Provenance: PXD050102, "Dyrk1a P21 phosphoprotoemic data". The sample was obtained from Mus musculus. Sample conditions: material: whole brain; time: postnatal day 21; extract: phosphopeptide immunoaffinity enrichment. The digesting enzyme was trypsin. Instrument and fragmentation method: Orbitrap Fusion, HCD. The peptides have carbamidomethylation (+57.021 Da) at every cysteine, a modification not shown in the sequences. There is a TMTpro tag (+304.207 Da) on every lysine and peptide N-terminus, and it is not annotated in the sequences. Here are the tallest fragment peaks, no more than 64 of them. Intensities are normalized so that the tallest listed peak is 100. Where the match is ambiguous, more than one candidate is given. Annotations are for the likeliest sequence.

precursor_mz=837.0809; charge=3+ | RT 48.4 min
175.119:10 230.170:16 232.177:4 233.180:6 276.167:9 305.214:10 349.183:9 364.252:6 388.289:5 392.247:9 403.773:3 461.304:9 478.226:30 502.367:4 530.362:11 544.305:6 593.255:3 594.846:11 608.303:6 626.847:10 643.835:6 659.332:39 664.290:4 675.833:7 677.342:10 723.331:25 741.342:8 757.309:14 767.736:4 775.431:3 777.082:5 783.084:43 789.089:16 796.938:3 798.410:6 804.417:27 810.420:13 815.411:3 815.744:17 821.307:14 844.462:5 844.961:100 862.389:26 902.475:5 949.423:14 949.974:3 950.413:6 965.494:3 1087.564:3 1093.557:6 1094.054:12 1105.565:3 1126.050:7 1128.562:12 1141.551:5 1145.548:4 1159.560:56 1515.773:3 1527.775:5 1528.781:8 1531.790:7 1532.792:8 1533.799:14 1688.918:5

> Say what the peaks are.
y13++ 844.961
y11+ 1159.560
y4+ 478.226
precursor-H3PO4+++ 804.417
y8+ 862.389
b4-H3PO4+ 723.331
precursor-CH4SO+++ 815.744
b4+ 821.307
y9+ 949.423
b4-CH4SO+ 757.309
PK internal 530.362
y1+ 175.119
b6-H3PO4++ 626.847
whole tag 305.214
y3+ 349.183
b1+ 392.247
b6++ 675.833
a1+ 364.252
b3-H3PO4+ 608.303
y14++ 902.475
y11-H2O+ 1141.551
y13+ 1688.918
y6+ 664.290
PK-CO internal 502.367
y5+ 593.255
b12-H2O++ 949.974
b9-H2O++ 815.411
b9-H3PO4++ 775.431

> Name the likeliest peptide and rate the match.
SM[Oxidation]S[Phospho]DPKPLSPTADESSR 0.90 / S[Phospho]M[Oxidation]SDPKPLSPTADESSR 0.05
These differ only in where the modification sits.

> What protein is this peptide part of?
Protein piccolo (Pclo, Q9QYX7), residues 3608 to 3624.

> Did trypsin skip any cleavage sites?
Count: 0.

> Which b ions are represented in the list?
b1, b4 and b6.

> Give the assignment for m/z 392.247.
Peak at m/z 392.247, assigned b1+: the first residue (S), charge 1+.